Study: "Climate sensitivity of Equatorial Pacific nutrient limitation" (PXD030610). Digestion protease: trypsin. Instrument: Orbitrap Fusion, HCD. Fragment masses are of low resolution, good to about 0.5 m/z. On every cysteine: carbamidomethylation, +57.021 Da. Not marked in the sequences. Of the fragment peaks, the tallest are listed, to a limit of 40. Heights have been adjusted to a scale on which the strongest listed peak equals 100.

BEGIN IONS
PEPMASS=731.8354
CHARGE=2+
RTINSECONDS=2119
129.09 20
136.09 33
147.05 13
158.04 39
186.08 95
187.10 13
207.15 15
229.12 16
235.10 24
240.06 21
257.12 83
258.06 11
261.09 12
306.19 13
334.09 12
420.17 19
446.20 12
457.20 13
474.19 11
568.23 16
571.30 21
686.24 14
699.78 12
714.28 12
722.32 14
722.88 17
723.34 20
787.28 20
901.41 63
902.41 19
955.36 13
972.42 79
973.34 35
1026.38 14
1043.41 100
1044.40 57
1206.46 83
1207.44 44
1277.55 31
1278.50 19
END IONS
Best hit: none found
Neutral mass: 1461.656 Da